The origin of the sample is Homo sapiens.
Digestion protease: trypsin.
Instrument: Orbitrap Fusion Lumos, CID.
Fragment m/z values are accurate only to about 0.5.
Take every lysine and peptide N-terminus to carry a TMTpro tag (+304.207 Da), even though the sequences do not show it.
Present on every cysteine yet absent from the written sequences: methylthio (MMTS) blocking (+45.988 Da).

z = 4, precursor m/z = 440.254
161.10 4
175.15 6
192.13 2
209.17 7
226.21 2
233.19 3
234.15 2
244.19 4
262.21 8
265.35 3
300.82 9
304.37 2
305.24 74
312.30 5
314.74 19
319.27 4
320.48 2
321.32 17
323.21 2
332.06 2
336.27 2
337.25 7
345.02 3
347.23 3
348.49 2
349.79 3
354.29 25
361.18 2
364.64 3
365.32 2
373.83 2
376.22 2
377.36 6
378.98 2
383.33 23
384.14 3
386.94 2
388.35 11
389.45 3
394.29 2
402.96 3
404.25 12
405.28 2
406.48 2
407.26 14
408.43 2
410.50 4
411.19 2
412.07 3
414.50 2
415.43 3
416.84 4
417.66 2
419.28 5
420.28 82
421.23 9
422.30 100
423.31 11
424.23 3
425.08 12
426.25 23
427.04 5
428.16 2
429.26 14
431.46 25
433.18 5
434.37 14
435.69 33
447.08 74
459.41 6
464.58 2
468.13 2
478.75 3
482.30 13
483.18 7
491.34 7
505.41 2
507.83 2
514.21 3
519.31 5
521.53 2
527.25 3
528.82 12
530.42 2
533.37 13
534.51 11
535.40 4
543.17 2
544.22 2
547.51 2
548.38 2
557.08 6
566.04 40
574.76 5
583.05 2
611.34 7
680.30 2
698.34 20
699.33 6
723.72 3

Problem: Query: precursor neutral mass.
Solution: A neutral mass of 1756.987 Da follows from (m/z − 1.00728) × 4.

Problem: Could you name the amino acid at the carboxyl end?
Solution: Arginine (R)

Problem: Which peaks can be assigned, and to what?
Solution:
ion	m/z
b1	420.28
y9(3+)	447.08
y7(2+)	566.04
parent-18(4+)	435.69
y3	383.33
y6	698.34
b3(2+)	314.74
y4	482.30
b9(3+)	528.82
b1 isotope	421.23
b2	491.34
y5	611.34
y1	175.15
y6 isotope	699.33
y2	312.30
y3 isotope	384.14

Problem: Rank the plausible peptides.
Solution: DAHKSEVAHR, probability 99%

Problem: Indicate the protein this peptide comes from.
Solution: Albumin (ALB, P02768), residues 25 to 34.

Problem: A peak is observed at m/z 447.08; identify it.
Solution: The signal at m/z 447.08 is annotated y9(3+): the last 9 residues (AHKSEVAHR), charge 3+.